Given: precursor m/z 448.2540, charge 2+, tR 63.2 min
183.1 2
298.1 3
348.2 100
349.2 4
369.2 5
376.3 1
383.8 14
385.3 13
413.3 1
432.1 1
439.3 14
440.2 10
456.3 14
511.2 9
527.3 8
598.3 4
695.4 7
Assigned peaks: 385.3 y3 | 456.3 y4 | 527.3 y5 | 598.3 y6 | 695.4 y7 | 348.2 y7++ | 383.8 y8++ | 298.1 b3 | 369.2 b4 | 511.2 b6 | 183.1 b2-H2O
Likeliest peptide: [+42.0106]-SAPAAAPIR
Confidence: 99%
Calculated mass: 894.4923 Da; Error: +1.3 ppm; Share of listed intensity explained: 85%; Backbone bonds with an ion: 6 of 8; Precursor neutral mass: 894.493 Da; Order not shown by the fragments: P7-R9

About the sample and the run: The sample under study is from Paratrimastix pyriformis. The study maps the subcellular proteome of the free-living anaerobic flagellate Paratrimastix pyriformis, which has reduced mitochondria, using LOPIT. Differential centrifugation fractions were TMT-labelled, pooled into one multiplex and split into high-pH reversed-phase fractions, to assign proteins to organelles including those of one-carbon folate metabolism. Sample conditions: material: cells; tmt channels: differential centrifugation subcellular fractions (LOPIT). Enzyme used for proteolysis: trypsin. The instrument was Orbitrap Fusion, and the fragmentation method was CID. Fragments were measured at unit resolution, so match them within 0.5 m/z.